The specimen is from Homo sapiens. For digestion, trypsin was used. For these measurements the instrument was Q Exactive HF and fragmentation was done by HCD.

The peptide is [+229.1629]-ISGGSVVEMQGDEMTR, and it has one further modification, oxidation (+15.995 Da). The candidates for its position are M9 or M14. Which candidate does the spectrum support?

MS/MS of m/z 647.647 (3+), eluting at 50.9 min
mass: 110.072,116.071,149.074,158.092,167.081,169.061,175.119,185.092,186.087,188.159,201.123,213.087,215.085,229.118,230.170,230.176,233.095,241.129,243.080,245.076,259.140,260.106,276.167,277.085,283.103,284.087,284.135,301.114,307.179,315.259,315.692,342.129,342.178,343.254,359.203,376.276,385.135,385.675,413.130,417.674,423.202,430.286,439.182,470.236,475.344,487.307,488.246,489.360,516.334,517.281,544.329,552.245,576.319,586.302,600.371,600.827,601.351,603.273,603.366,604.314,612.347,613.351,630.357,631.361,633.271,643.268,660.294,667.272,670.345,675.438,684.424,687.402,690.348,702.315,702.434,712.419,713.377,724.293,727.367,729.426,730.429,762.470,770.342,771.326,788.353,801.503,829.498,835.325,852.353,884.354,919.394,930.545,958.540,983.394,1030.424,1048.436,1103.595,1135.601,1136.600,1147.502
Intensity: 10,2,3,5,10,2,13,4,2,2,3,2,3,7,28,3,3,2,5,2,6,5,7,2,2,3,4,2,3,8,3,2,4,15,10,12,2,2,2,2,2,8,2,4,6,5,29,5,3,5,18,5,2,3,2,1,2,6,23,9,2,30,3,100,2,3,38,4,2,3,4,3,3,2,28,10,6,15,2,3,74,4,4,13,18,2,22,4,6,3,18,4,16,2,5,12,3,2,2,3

The modified residue is M14: [+229.1629]-ISGGSVVEMQGDEM[+15.9949]TR. y4 at 552.245, y6 at 724.293 and y7 at 852.353 can be explained by M14 but not by M9.

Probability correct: 0.99
Peak identities:
b5 631.361
b6 730.429
y6-CH4SO 660.294
b5-H2O 613.351
y4-CH4SO 488.246
a6 702.434
tag ion 230.170
a5 603.366
b7 829.498
y7-CH4SO 788.353
b4 544.329
y8-CH4SO 919.394
b8 958.540
y6 724.293
b1 343.254
y1 175.119
y9-CH4SO 1048.436
b6-H2O 712.419
y3-CH4SO 359.203
b2 430.286
a1 315.259
y2 276.167
internal-VE 229.118
y2-NH3 259.140
y5-CH4SO 603.273
y7 852.353
y4 552.245
y1-NH3 158.092
b3 487.307
internal-MQ 260.106
a8 930.545
y5 667.272
y7-NH3 835.325
y10-CH4SO 1147.502
a4 516.334
internal-VE-CO 201.123
a7 801.503
internal-DE 245.076
y8 983.394
y3 423.202
internal-QG 186.087
y7-H2O^2 417.674
internal-EM[+15.9949] 277.085
internal-QGD 301.114